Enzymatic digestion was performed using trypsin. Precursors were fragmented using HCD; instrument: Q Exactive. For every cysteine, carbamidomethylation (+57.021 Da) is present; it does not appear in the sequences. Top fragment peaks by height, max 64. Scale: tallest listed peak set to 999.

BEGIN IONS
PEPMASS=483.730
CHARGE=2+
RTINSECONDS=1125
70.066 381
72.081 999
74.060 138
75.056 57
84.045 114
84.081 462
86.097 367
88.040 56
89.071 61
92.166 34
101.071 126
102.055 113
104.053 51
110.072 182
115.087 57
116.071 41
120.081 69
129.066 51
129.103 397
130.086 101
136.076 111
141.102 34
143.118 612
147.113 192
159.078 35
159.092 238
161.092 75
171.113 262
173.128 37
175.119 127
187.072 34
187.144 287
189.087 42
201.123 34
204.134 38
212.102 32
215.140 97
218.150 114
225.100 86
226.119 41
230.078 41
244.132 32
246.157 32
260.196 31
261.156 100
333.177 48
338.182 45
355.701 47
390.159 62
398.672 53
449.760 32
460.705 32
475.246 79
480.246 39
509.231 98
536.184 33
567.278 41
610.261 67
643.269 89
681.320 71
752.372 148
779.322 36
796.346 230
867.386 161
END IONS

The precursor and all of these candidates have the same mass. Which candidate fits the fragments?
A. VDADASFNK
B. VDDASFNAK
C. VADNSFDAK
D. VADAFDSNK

C - VADNSFDAK. b and y ions with a match: 5 for A, 4 for B, 9 for C and 7 for D.

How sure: 99%
Peak labels: y1 = 147.113, y2 = 218.150, y3 = 333.177, y4 = 480.246, y5 = 567.278, y6 = 681.320, y7 = 796.346, y8 = 867.386, b2 = 171.113, y1-H2O = 129.103, y1-NH3 = 130.086, y2-NH3 = 201.123, y7-NH3 = 779.322, a2 = 143.118, imm(V) = 72.081, imm(K-NH3) = 84.081, imm(D) = 88.040, imm(F) = 120.081